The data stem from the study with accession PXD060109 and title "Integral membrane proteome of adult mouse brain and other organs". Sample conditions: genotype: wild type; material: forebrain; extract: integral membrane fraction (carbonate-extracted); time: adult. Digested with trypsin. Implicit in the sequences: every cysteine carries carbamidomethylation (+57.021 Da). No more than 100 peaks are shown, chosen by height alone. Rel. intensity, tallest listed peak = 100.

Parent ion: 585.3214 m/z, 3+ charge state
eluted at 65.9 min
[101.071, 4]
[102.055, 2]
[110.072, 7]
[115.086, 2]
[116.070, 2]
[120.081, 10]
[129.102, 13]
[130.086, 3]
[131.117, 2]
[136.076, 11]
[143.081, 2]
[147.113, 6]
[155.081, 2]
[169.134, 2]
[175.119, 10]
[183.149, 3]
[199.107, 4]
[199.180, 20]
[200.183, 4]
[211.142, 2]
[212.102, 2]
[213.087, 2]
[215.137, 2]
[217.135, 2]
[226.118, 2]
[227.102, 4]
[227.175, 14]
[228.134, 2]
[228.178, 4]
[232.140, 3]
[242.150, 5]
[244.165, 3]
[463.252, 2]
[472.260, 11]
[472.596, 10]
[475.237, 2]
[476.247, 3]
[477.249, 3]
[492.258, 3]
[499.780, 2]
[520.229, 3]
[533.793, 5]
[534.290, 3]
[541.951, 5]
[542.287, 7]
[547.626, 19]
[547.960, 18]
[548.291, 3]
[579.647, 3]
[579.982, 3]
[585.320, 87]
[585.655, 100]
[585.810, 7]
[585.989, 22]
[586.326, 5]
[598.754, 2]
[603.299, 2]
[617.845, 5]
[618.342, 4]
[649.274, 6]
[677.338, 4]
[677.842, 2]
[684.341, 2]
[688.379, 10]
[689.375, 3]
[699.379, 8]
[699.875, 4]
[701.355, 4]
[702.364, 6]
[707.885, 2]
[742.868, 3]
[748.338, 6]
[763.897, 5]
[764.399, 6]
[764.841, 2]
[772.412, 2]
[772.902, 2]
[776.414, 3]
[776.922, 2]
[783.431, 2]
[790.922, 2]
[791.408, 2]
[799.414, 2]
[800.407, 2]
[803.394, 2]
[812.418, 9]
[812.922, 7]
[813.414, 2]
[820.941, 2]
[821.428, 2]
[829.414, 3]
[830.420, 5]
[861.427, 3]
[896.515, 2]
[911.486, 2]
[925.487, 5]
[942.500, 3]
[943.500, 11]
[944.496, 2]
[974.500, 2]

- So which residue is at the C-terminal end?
  Arginine, i.e. R.

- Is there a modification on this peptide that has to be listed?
  The answer is no.

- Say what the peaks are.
  - 175.119: y1
- 492.258: y4
- 688.379: y6
- 499.780: y9++
- 707.885: y12++
- 472.260: y12+++
- 772.412: y13++
- 820.941: y14++
- 547.626: y14+++
- 211.142: b2
- 533.793: b9++
- 475.237: y4-NH3
- 617.845: y11-NH3++
- 699.379: y12-NH3++
- 763.897: y13-NH3++
- 812.418: y14-NH3++
- 183.149: a2
- 579.647: prec-NH3+++
- 585.320: prec+++
- 102.055: imm(E)
- 136.076: imm(Y)
- 472.596: y12+++ isotope
- 547.960: y14+++ isotope
- 548.291: y14+++ 2nd isotope
- 579.982: prec-NH3+++ isotope
- 585.655: prec+++ isotope
- 585.989: prec+++ 2nd isotope
- 586.326: prec+++ 3rd isotope
- 618.342: y11-NH3++ isotope
- 699.875: y12-NH3++ isotope
- 764.399: y13-NH3++ isotope
- 812.922: y14-NH3++ isotope

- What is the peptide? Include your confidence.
  LPEYPRPGRPVPGYR
Probability: 99%